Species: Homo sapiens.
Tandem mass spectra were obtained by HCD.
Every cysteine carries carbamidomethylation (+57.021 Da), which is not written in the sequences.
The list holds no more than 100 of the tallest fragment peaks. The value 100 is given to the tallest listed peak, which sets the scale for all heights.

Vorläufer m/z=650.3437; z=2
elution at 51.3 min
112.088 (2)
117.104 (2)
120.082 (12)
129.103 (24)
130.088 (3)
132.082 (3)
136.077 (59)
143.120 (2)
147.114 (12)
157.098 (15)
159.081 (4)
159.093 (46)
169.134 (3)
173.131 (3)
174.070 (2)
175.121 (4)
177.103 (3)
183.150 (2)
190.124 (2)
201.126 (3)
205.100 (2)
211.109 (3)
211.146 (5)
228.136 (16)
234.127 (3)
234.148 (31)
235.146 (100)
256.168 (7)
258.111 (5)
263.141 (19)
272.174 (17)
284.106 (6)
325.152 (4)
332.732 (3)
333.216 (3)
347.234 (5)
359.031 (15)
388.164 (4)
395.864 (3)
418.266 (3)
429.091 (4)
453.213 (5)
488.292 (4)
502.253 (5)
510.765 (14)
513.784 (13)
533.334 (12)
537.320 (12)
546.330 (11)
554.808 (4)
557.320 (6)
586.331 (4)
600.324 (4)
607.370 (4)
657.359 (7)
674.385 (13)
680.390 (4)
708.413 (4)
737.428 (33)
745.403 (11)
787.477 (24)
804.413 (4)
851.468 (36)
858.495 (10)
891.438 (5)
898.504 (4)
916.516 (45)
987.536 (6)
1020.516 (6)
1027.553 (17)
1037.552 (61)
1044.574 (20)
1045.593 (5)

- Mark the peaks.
  120.082: immonium F, 129.103: y1-H2O, 130.088: y1-NH3, 136.077: immonium Y, 147.114: y1, 159.093: immonium W, 173.131: internal SI-CO, 177.103: internal GF-CO, 201.126: internal SI, 205.100: internal GF, 234.148: y2, 235.146: a2, 263.141: b2, 333.216: y3, 510.765: y9-NH3 2+, 533.334: y5, 737.428: y7, 851.468: y8, 1020.516: y9-NH3, 1037.552: y9

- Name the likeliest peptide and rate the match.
  YVWNGFSIVSK
How sure: 99%

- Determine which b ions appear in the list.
  b2.